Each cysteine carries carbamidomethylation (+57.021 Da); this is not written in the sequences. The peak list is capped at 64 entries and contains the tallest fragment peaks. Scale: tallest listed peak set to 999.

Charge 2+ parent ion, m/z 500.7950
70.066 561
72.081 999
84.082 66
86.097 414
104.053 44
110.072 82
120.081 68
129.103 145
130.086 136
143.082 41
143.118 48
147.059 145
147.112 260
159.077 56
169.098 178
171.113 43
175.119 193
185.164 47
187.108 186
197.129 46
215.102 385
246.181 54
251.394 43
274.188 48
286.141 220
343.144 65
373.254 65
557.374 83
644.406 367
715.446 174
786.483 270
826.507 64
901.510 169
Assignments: {"y1 +R": 175.119, "y2 +V": 274.188, "y3 +V": 373.254, "y5 +AL": 557.374, "y6 +S": 644.406, "y7 +A": 715.446, "y8 +A": 786.483, "y9 +D": 901.510, "b2 +VD": 215.102, "b3 +A": 286.141, "a2": 187.108, "int. AA": 143.082, "int. AS": 159.077, "imm(V)": 72.081, "imm(L/I)": 86.097}
Assignment: VDAASALVVR, 99%
PTMs: none
Theoretical neutral mass: 999.5713 Da
Precursor error: +4.1 ppm
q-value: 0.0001

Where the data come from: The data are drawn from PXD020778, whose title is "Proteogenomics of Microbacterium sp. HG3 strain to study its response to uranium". Derived from Microbacterium sp. Proteins were proteolysed with trypsin. Instrument = Q Exactive HF.